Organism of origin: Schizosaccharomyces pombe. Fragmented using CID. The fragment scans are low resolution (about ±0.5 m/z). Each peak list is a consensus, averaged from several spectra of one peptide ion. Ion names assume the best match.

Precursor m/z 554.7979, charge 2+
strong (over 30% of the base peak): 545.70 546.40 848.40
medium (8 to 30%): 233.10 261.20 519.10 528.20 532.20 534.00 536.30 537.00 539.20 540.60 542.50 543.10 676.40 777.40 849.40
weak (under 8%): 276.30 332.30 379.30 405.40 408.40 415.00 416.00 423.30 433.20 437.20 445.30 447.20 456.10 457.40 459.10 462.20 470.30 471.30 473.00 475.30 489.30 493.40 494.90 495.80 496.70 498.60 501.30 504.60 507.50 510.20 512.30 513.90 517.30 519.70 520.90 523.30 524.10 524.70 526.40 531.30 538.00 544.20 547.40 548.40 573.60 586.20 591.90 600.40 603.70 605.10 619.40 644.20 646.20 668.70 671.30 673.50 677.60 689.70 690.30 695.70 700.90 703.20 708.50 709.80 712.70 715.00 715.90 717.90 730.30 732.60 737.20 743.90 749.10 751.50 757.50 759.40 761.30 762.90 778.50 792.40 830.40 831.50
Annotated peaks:
mz,ion
619.40,y5
676.40,y6
777.40,y7
848.40,y8
261.20,b2
332.30,b3
433.20,b4
501.30,y4-NH3
830.40,y8-H2O
233.10,a2
545.70,parent-H2O++
677.60,y6 13C
778.50,y7 13C
849.40,y8 13C
What it could be:
1) FIATGTIEEK - 99%
Intensity explained: 45% | Cleavages seen: 4 of 9 | Source protein: DNA repair protein rhp54 (rhp54, P41410) | Protein positions: 735-744 | Protein's organism: Schizosaccharomyces pombe | Order not fixed by the main ion series: F1-I2, T6-K10